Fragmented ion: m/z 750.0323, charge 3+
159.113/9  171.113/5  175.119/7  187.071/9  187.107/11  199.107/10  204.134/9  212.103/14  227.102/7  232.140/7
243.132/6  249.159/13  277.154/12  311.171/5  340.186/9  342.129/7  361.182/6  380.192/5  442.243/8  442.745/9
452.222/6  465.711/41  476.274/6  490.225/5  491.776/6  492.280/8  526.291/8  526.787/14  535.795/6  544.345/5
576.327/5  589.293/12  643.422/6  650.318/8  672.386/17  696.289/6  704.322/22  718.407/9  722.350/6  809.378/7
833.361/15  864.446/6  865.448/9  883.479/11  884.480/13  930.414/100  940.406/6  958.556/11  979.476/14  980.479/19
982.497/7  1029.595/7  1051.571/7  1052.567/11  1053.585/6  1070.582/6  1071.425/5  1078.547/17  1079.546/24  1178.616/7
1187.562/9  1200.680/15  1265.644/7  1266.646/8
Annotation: y1 +R 175.119; y2 +G 232.140; y3 +E 361.182; y4 +E 490.225; y5 +V 589.293; y6 +D 704.322; y7 +E 833.361; y8 +P 930.414; y8(2+) 465.711; y11 +SGI 1187.562; b2 +LY 277.154; b6 722.350; a2 249.159; int(PLE) 340.186; int(PED) 342.129
Top hit: LYLSAC[Propionamide]PLESGIPEDVEEGR 0.70 or something unlisted 0.30
Measured neutral mass: 2247.075 Da

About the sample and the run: Source species: Ectocarpus siliculosus. Sample details: strain: Ec32; material: histones from isolated nuclei; extract: acid-extracted histones, SDS-PAGE gel band, protease digest. Proteolysis was carried out with trypsin. Fragmentation by HCD; spectra measured on Q Exactive HF-X.